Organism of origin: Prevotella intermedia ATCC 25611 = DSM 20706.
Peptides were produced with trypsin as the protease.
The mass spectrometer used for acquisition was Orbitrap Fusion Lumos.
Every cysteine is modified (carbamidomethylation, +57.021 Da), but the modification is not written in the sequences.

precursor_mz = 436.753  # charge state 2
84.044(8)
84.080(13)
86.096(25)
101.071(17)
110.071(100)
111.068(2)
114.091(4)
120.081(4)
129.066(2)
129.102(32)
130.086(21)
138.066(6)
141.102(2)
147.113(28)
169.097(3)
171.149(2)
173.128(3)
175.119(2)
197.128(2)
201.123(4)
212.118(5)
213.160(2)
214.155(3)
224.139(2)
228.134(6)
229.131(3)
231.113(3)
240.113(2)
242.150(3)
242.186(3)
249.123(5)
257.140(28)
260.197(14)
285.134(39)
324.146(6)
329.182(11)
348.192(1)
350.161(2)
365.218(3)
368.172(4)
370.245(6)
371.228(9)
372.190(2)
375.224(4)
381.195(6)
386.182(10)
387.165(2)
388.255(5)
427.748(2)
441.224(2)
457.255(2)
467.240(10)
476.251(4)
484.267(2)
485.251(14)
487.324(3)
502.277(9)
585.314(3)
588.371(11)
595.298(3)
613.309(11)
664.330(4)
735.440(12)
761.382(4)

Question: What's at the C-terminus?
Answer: Lysine (K).

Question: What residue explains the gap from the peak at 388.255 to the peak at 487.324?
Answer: The spacing comes out at 99.069. That corresponds to valine (V), residue mass 99.068.

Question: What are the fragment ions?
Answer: {"84.044": "immonium Q-NH3", "84.080": "immonium K-NH3", "86.096": "immonium L/I", "101.071": "immonium Q", "110.071": "immonium H", "120.081": "immonium F", "129.102": "y1-H2O", "130.086": "y1-NH3", "147.113": "y1", "173.128": "int TV-CO", "201.123": "int TV", "214.155": "int QL-CO", "228.134": "int VQ", "231.113": "int FT-H2O", "242.150": "int QL", "242.186": "y2-H2O", "249.123": "int FT", "257.140": "a2", "260.197": "y2", "285.134": "b2", "329.182": "int TVQ", "348.192": "int FTV", "368.172": "b3-H2O", "370.245": "y3-H2O", "371.228": "y3-NH3", "386.182": "b3", "388.255": "y3", "427.748": "precursor-H2O++", "457.255": "a4", "467.240": "b4-H2O", "476.251": "int FTVQ", "485.251": "b4", "487.324": "y4", "585.314": "a5", "588.371": "y5", "595.298": "b5-H2O", "613.309": "b5", "735.440": "y6"}

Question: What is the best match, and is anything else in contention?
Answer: HFTVQLK (prob. 0.99)

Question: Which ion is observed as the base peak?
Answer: It is immonium H at m/z 110.071: the immonium ion of histidine.